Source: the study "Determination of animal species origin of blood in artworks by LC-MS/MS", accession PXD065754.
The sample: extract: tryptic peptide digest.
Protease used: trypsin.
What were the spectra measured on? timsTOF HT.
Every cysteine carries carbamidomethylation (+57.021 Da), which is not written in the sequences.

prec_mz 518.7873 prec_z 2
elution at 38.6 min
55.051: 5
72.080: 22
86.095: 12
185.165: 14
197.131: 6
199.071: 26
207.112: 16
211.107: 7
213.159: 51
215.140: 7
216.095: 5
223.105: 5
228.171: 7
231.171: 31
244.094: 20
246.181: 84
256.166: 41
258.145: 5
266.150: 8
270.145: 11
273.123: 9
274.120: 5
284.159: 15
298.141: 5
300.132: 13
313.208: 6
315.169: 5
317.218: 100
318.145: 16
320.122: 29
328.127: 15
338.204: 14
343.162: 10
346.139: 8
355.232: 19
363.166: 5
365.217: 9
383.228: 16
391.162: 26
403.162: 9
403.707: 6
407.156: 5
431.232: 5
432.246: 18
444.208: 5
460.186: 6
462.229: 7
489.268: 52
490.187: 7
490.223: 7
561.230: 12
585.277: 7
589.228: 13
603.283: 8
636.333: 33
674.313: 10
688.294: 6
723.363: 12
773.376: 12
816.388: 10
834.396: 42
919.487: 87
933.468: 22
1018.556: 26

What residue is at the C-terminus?
Lysine [K].

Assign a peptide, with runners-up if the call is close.
VLTSFGDAVK (99%)

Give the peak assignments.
{"72.08": "imm V", "86.10": "imm L/I", "185.17": "a2", "197.13": "LT-H2O internal", "213.16": "b2", "215.14": "LT internal", "228.17": "y2-H2O", "244.09": "GDA internal", "246.18": "y2", "317.22": "y3", "320.12": "FGD internal", "343.16": "GDAV internal", "383.23": "b4-H2O", "391.16": "FGDA internal", "403.71": "y8-H2O(2+)", "407.16": "SFGD internal", "432.25": "y4", "489.27": "y5", "636.33": "y6", "723.36": "y7", "773.38": "b8-H2O", "919.49": "y9-H2O"}

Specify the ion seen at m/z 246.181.
m/z 246.181 corresponds to y2, i.e. the last 2 residues (VK), charge 1+.